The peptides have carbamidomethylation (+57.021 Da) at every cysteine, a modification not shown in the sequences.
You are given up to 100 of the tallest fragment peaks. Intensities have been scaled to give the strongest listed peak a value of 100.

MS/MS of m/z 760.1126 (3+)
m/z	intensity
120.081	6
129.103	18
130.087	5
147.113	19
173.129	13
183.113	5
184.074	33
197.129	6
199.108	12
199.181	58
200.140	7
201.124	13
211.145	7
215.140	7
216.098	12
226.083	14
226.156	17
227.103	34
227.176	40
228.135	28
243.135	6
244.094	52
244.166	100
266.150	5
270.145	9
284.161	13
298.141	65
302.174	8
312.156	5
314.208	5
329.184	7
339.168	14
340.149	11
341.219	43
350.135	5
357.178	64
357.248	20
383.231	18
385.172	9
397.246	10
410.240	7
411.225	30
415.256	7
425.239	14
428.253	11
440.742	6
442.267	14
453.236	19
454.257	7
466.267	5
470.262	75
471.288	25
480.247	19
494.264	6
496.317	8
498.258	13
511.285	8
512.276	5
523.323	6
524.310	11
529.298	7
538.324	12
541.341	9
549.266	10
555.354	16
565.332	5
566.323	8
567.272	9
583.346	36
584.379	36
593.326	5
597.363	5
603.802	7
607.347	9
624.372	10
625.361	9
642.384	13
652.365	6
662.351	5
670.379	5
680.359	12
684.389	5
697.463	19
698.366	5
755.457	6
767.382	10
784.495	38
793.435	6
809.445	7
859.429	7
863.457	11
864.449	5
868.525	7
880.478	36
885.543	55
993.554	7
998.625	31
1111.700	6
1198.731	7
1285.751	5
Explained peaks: 147.113 (y1 +K), 244.166 (y2 +P), 357.248 (y3 +L), 584.379 (y5 +LN), 697.463 (y6 +I), 784.495 (y7 +S), 885.543 (y8 +T), 998.625 (y9 +L), 227.176 (b2 +LL), 341.219 (b3 +N), 470.262 (b4 +E), 583.346 (b5 +I), 809.445 (b7 +PE), 880.478 (b8 +A), 993.554 (b9 +L), 129.103 (y1-H2O), 130.087 (y1-NH3), 226.156 (y2-H2O), 453.236 (b4-NH3), 565.332 (b5-H2O), 566.323 (b5-NH3), 863.457 (b8-NH3), 199.181 (a2), 442.267 (a4), 555.354 (a5), 173.129 (internal-LS-CO), 183.113 (internal-LS-H2O), 197.129 (internal-LT-H2O), 199.108 (internal-PE-CO), 200.140 (internal-LN-CO), 201.124 (internal-LS), 211.145 (internal-IP), 215.140 (internal-LT), 216.098 (internal-NE-CO), 226.083 (internal-NE-H2O), 227.103 (internal-PE), 228.135 (internal-LN), 243.135 (internal-EI), 244.094 (internal-NE), 284.161 (internal-LTS-H2O), 298.141 (internal-PEA), 302.174 (internal-LTS), 314.208 (internal-SLL), 339.168 (internal-LNE-H2O), 357.178 (internal-LNE), 411.225 (internal-IPEA), 415.256 (internal-SLLT), 428.253 (internal-SILN), 498.258 (internal-PEALS)
Best match: LLNEIPEALSSLLTSILNLPK
Confidence in the match: 99%
Mods: none
Share of listed intensity explained: 73%
Cleavages seen: 15 of 20
Species: Neurospora crassa
Observed mass: 2277.316 Da
Residues the ladder does not order: P6-E7, S10-L12, L17-N18

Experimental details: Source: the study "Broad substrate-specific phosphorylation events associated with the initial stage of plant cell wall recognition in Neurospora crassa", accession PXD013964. The sample is from Neurospora crassa. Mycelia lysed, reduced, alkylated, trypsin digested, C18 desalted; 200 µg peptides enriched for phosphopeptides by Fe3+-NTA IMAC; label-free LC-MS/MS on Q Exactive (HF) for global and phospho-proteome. Proteolytic enzyme: trypsin.